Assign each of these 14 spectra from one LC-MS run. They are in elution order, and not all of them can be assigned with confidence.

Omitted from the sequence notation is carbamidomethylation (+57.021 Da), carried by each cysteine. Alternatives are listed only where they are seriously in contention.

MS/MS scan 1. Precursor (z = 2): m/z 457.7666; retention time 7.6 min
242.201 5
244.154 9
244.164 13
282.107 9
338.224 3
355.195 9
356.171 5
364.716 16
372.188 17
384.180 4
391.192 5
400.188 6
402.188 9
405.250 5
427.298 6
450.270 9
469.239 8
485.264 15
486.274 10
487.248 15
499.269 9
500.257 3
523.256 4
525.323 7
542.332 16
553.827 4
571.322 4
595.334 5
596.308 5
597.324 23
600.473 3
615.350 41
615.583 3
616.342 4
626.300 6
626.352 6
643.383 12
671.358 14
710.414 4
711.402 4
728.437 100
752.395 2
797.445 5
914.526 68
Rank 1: SVLKNEPK (prob. 0.99)
Interpreted peaks: 728.44 [y6]; 914.53 [parent]; 615.35 [y5]; 597.32 [y5-H2O]; 372.19 [internal KNE]; 542.33 [b5]; 364.72 [y6^2]; 487.25 [y4]; 244.16 [y2]; 355.20 [y3-H2O]; 469.24 [y4-H2O]; 405.25 [y7-H2O^2]; 710.41 [y6-H2O]; 711.40 [y6-NH3]

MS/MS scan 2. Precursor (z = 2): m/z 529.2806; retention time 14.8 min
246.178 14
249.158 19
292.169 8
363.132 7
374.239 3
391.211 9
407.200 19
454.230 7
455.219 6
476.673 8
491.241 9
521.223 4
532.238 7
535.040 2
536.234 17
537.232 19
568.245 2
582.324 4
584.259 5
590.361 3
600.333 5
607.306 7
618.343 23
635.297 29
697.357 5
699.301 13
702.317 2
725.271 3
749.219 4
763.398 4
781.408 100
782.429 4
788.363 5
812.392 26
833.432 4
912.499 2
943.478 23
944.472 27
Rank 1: LYYKEDVK (prob. 0.99)
Protein: Gliding motility lipoprotein GldH (gldH, Q8KRP0)
Protein positions: 113-120
Interpreted peaks: 781.41 [y6]; 944.47 [y7]; 812.39 [b6]; 618.34 [y5]; 249.16 [a2]; 536.23 [internal YKED]; 246.18 [y2]; 391.21 [y6^2]; 600.33 [y5-H2O]; 697.36 [b5]; 763.40 [y6-H2O]

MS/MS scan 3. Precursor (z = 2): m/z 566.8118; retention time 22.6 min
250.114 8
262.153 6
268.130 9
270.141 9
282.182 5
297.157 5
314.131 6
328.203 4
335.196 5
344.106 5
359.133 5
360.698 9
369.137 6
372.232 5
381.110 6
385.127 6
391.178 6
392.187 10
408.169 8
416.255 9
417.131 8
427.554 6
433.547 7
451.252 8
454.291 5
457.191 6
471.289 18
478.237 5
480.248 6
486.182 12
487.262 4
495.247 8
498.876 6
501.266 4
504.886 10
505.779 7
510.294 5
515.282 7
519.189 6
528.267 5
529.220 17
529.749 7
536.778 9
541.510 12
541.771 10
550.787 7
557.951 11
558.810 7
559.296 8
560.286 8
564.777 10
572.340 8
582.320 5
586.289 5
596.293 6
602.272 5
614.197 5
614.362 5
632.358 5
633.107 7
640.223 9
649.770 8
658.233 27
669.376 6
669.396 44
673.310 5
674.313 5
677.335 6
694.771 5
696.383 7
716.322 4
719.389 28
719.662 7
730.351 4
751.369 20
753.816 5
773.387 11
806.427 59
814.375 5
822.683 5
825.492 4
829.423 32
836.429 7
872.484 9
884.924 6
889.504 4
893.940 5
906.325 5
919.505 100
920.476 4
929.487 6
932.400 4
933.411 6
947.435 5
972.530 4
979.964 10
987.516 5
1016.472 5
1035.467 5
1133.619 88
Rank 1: NVISSLKEDK (prob. 0.99)
Protein: Uncharacterized membrane protein (SAMN05444388_105252, A0A1M5P6I6)
Protein positions: 78-87
Interpreted peaks: 919.51 [y8]; 806.43 [y7]; 719.39 [y6]; 451.25 [y8-H2O^2]; 391.18 [y3]; 614.36 [b6]; 632.36 [y5]; 501.27 [b5]

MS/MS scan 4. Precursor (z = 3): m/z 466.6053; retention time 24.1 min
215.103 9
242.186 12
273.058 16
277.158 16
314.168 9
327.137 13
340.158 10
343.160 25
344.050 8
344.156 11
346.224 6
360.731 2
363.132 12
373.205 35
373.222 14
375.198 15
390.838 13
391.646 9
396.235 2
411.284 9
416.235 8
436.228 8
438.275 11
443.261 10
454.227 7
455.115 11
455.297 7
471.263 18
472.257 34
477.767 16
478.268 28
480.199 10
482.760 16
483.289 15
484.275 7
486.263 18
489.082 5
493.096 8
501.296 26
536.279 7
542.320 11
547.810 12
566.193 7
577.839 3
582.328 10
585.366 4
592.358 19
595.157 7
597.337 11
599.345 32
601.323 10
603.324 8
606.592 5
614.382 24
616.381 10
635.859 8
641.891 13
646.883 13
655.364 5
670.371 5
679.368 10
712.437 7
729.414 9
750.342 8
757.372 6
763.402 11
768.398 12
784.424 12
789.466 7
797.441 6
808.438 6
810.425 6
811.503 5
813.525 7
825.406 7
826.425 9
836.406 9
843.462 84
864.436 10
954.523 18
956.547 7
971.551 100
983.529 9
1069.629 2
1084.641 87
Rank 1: DVVIKNDLKPEK (prob. 0.99)
Protein: Outer membrane receptor for ferrienterochelin and colicins (SAMN05444388_108106, A0A1M5RDD6)
Protein positions: 503-514
Interpreted peaks: 971.55 [y8]; 1084.64 [y9]; 843.46 [y7]; 373.21 [y3]; 501.30 [y4]; 343.16 [internal NDL]; 614.38 [y5]; 592.36 [y10^2]; 954.52 [y8-NH3]; 477.77 [y8-NH3^2]; 483.29 [y4-H2O]; 641.89 [y11^2]; 784.42 [b7]; 242.19 [internal IK]; 729.41 [y6]; 215.10 [b2]; 314.17 [b3]; 826.43 [y7-NH3]; 484.28 [y4-NH3]; 455.30 [internal VIKN]

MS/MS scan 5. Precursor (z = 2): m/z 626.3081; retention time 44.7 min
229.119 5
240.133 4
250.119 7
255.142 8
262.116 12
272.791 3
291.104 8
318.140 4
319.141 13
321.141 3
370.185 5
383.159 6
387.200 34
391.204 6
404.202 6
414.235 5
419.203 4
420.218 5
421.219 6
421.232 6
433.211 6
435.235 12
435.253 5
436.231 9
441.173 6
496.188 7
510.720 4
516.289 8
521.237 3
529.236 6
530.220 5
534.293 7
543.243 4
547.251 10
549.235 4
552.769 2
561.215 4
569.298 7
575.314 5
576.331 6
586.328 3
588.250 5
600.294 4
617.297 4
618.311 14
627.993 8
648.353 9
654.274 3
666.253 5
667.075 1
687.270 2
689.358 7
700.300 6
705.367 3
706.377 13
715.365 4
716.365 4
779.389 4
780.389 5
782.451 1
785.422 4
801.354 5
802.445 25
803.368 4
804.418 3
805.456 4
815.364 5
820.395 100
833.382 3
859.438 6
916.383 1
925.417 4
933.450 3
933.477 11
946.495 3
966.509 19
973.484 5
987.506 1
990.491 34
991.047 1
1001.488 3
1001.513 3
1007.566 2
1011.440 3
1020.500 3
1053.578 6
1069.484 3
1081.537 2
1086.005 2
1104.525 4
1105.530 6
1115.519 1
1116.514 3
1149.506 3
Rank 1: FNGIDGNVYPR (prob. 0.99)
Interpreted peaks: 820.40 [y7]; 990.49 [y9]; 319.14 [b3]; 435.24 [y3]; 262.12 [b2]; 933.48 [y8]; 547.25 [b5]; 648.35 [y5]; 255.14 [y2-NH3]; 516.29 [y4-H2O]; 534.29 [y4]; 700.30 [b7-H2O]; 529.24 [b5-H2O]; 530.22 [b5-NH3]; 973.48 [y9-NH3]; 617.30 [parent-H2O^2]; 803.37 [y7-NH3]; 1104.53 [y10]; 705.37 [y6]; 552.77 [y10^2]

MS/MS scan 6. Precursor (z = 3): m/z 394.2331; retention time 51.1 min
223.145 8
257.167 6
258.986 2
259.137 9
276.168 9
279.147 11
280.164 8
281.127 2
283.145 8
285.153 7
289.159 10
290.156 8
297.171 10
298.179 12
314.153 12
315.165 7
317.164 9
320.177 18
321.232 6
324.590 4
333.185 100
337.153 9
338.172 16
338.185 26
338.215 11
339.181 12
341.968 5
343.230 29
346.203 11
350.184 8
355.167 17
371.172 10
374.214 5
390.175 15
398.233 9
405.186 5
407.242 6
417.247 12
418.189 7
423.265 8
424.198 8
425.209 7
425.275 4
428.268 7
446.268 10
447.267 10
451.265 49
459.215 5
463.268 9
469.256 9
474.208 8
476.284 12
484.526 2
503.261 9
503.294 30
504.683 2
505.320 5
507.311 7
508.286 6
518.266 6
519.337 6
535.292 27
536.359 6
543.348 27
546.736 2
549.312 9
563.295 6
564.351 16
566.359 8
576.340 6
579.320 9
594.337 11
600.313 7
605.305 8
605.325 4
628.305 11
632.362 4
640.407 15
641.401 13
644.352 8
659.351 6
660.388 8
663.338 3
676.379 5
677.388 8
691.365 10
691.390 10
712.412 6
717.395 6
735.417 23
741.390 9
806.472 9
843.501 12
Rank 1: SIHLLNGLGTR (prob. 0.90); SLHILNGLGTR (prob. 0.05)
I/L variants: identical fragment masses.
Interpreted peaks, taking the likeliest candidate: 333.19 [y3]; 451.27 [b4]; 503.29 [y5]; 338.19 [b3]; 735.42 [b7]; 320.18 [b3-H2O]; 564.35 [b5]; 843.50 [y8]; 446.27 [y4]; 276.17 [y2]; 259.14 [y2-NH3]; 660.39 [b6-H2O]; 600.31 [y6-NH3]; 428.27 [y4-H2O]; 536.36 [a5]; 712.41 [y7-H2O]; 717.40 [b7-H2O]

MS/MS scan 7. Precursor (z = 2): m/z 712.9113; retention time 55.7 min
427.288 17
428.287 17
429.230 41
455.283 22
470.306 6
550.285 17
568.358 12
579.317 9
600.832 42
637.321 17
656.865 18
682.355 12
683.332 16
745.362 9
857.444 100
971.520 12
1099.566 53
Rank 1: ILVELPGAKDVDR (prob. 0.90)
Interpreted peaks: 857.44 [y8]; 1099.57 [y10]; 429.23 [y8^2]; 455.28 [b4]; 427.29 [a4]; 550.29 [y10^2]; 568.36 [b5]

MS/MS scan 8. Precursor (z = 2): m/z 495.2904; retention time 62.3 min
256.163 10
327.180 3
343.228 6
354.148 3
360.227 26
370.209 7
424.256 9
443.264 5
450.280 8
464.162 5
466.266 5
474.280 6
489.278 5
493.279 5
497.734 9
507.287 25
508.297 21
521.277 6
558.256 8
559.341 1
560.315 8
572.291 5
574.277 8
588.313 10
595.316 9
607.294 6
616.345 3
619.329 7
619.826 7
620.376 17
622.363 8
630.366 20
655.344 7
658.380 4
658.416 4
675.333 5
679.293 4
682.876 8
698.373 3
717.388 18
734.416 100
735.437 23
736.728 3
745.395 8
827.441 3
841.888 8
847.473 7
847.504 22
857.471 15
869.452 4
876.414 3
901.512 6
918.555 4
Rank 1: AAINIFGGVK (prob. 0.99)
Interpreted peaks: 734.42 [y7]; 360.23 [y4]; 507.29 [y5]; 847.50 [y8]; 630.37 [b6]; 717.39 [y7-NH3]; 620.38 [y6]; 256.16 [b3]; 424.26 [y8^2]; 370.21 [b4]; 901.51 [y9-NH3]; 466.27 [b5-NH3]; 918.56 [y9]

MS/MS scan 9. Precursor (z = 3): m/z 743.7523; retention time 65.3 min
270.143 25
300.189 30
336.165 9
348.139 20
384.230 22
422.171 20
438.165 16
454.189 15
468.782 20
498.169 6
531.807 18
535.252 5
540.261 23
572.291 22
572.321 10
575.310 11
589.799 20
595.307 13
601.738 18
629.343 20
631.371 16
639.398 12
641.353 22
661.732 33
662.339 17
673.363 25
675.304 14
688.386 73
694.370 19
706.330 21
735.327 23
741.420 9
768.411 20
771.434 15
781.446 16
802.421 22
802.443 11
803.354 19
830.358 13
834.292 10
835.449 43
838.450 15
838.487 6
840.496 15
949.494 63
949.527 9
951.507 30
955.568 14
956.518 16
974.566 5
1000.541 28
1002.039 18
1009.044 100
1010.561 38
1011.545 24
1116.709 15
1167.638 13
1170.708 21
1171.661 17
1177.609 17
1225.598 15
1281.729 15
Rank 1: IVSTVKPDLVDINFGCPVKK (prob. 0.90)
Interpreted peaks: 1009.04 [y18^2]; 688.39 [y6]; 949.49 [y8]; 835.45 [y7]; 300.19 [b3]; 1000.54 [y18-NH3^2]; 468.78 [b9-NH3^2]; 1177.61 [y10]; 631.37 [y5]; 956.52 [y17-H2O^2]; 771.43 [b14^2]; 840.50 [b8]

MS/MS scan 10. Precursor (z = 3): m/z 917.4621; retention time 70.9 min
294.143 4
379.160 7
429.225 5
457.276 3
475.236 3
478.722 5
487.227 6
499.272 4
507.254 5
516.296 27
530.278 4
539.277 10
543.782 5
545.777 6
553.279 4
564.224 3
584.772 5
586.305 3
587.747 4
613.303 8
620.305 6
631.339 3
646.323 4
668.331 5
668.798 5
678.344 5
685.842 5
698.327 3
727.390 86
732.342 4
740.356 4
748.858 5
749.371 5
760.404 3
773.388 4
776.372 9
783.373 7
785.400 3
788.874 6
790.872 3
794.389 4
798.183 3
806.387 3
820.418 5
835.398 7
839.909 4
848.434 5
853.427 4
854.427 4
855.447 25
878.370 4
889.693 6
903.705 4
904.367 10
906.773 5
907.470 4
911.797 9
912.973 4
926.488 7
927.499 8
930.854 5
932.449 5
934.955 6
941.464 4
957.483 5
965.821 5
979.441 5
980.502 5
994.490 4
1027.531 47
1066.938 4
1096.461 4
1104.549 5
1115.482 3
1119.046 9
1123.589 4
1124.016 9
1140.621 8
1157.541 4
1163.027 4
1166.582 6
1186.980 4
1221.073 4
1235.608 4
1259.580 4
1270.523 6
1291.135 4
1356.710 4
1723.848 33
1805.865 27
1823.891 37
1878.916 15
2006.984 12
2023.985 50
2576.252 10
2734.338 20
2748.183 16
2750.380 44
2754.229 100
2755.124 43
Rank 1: RNDNLYQSLQYTNITAQPNPMLR (prob. 0.99)
Protein: SusC-like TonB-dependent receptor (Fjoh_3802, A5FDB2)
Protein positions: 851-873
Interpreted peaks: 727.39 [y6]; 2023.99 [b17]; 1027.53 [y9]; 2750.38 [parent]; 1723.85 [b14]; 516.30 [y4]; 855.45 [y7]; 1878.92 [b16-NH3]; 2006.98 [b17-NH3]; 2576.25 [b22]; 776.37 [b6]; 911.80 [parent-NH3^3]; 1140.62 [y10]; 927.50 [y8 M+1]; 613.30 [b5]; 379.16 [internal YQS]; 926.49 [y8]; 1166.58 [b20^2]; 487.23 [b8-H2O^2]; 1104.55 [b9]; 748.86 [b12^2]; 499.27 [y4-NH3]; 853.43 [b14-H2O^2]; 1157.54 [b20-H2O^2]; 553.28 [internal PNPML]; 740.36 [b12-NH3^2]; 1123.59 [y10-NH3]; 698.33 [b11^2]

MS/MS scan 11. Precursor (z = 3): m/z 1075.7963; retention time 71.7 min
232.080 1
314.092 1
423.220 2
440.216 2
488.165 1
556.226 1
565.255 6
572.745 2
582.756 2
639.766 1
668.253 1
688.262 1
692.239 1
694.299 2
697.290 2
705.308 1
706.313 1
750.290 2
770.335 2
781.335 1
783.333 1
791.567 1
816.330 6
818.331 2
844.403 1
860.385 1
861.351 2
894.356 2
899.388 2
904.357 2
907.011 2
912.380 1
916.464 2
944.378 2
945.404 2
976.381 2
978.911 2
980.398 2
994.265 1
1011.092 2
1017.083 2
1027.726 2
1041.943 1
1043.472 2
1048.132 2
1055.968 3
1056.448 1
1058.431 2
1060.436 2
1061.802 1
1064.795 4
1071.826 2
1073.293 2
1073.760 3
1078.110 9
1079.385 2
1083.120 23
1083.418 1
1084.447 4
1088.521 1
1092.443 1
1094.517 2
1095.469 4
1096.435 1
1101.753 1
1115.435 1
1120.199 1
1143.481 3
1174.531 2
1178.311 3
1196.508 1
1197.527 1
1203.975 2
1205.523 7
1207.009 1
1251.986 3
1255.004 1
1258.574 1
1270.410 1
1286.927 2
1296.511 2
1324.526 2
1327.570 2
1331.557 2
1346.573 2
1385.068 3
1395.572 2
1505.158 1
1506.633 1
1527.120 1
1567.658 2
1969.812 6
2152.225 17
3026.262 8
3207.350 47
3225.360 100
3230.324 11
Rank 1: SLQEDDQPTEIFTDVDNYGNYSESDSTR (prob. 0.90)
Protein: Vitellogenin II (SAMN05444388_102518, A0A1M5JG88)
Protein positions: 68-95
Interpreted peaks: 3225.36 [parent]; 1205.52 [y21^2]; 816.33 [b7]; 565.26 [y5]; 1969.81 [y17]; 1143.48 [b10]; 944.38 [y8]; 1058.43 [y9]; 861.35 [y15^2]; 694.30 [y6]; 440.22 [b4-H2O]; 688.26 [y12-NH3^2]; 1041.94 [y18^2]; 639.77 [y11^2]; 781.34 [y7]; 556.23 [b5-NH3]; 1196.51 [y21-H2O^2]

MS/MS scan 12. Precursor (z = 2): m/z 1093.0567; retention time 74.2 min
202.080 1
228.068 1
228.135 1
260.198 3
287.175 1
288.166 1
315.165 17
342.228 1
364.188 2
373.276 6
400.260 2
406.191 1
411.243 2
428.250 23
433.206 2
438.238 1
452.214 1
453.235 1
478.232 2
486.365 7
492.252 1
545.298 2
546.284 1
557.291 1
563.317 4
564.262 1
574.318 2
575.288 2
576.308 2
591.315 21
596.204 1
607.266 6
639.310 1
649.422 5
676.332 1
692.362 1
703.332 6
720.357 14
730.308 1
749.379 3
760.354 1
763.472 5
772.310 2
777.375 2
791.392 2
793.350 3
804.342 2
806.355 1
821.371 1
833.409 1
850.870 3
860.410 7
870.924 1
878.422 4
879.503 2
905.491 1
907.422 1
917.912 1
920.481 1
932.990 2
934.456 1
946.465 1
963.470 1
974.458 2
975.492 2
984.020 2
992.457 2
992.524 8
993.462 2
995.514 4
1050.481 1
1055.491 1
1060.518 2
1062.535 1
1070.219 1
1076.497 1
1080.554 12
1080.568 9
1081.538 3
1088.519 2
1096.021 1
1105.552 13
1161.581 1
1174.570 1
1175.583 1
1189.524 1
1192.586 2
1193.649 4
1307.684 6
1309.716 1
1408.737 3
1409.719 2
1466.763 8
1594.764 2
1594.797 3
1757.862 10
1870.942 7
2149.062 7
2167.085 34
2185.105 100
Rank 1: SNIIYEGTNISDDNYLLIK (prob. 0.99)
Protein: Copper-exporting ATPase (Fjoh_2536, A5FGV9)
Protein positions: 511-529
Interpreted peaks: 2185.11 [parent]; 428.25 [b4]; 591.32 [b5]; 315.17 [b3]; 720.36 [b6]; 1105.55 [b10]; 1080.55 [y9]; 1757.86 [y15]; 992.52 [y17^2]; 1870.94 [y16]; 860.41 [b8-H2O]; 486.37 [y4]; 1307.68 [y11]; 703.33 [b6-NH3]; 373.28 [y3]; 649.42 [y5]; 763.47 [y6]; 878.42 [b8]; 563.32 [a5]; 1193.65 [y10]; 1408.74 [y12]; 749.38 [a7]; 1594.80 [y14]; 260.20 [y2]; 1192.59 [b11]; 993.46 [b9 M+1]; 777.38 [b7]; 974.46 [b9-H2O]; 992.46 [b9]; 1088.52 [b10-NH3]; 760.35 [b7-NH3]; 870.92 [y15-NH3^2]; 1062.54 [y9-H2O]; 1175.58 [b11-H2O M+1]; 692.36 [a6]; 287.18 [a3]; 1174.57 [b11-H2O]; 202.08 [b2]; 228.14 [internal NI]

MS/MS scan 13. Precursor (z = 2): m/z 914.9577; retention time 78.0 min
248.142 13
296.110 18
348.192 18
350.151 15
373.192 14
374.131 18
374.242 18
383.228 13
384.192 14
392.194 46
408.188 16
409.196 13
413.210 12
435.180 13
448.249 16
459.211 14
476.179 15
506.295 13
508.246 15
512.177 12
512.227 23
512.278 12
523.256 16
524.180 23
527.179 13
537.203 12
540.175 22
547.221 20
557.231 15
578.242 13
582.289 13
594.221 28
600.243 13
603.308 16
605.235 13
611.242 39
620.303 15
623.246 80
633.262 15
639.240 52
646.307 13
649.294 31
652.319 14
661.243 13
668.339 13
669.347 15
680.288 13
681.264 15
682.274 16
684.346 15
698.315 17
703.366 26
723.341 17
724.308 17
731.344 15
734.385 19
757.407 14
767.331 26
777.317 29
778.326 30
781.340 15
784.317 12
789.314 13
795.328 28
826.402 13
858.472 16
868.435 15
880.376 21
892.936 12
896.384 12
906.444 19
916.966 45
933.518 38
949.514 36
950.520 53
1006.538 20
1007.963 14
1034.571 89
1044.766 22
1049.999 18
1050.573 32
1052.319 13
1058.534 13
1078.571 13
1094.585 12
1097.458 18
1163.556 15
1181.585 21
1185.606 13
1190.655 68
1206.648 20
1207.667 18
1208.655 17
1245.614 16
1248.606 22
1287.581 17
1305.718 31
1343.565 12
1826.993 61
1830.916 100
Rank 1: GDGM(+15.99)YVGVTPALFINMK (prob. 0.80); GDGMYVGVTPALFINM(+15.99)K (prob. 0.10)
The site of the modification is ambiguous.
Protein: Outer membrane protein beta-barrel domain-containing protein (SAMN05444388_101417, O30488)
Protein positions: 133-149
Interpreted peaks, taking the likeliest candidate: 1034.57 [y9]; 1190.66 [y11]; 639.24 [b6]; 392.19 [y3]; 611.24 [a6]; 933.52 [y8]; 777.32 [b8-H2O]; 795.33 [b8]; 767.33 [a8]; 540.18 [b5]; 906.44 [parent-NH3^2]; 476.18 [b5-CH4SO]; 512.18 [a5]; 896.38 [b9]

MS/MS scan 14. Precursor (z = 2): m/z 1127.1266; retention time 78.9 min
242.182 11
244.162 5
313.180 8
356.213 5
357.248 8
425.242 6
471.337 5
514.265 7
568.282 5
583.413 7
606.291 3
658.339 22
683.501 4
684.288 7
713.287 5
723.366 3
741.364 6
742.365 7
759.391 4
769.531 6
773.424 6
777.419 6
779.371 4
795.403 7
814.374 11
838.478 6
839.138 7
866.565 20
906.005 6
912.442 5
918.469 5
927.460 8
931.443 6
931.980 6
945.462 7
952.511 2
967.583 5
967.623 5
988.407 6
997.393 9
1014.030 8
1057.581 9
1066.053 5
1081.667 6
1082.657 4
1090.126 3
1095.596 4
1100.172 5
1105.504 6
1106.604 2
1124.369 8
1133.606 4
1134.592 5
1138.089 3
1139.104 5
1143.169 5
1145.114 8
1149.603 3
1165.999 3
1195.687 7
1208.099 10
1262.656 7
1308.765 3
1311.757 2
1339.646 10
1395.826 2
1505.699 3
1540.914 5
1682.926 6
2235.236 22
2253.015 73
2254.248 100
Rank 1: LIESQSTWLNNTPSVLILKP (prob. 0.99)
Protein: Transporter, CPA2 family (SAMN05444388_11199, A0A1M5TER6)
Protein positions: 737-756
Interpreted peaks: 658.34 [b6]; 866.57 [y8]; 357.25 [y3]; 1014.03 [y18^2]; 927.46 [b8-H2O]; 742.37 [b7-NH3]; 1195.69 [y11]; 945.46 [b8]; 583.41 [y5]; 906.01 [y16^2]; 1081.67 [y10]; 741.36 [b7-H2O]; 425.24 [b4-H2O]; 769.53 [y7]; 1682.93 [y15]; 244.16 [y2]; 356.21 [b3]; 967.62 [y9]; 759.39 [b7]; 1308.77 [y12]

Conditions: The sample analysed here came from Flavobacterium johnsoniae. Sample conditions: medium: CYE medium. The digest was prepared with trypsin. Recorded on timsTOF Pro.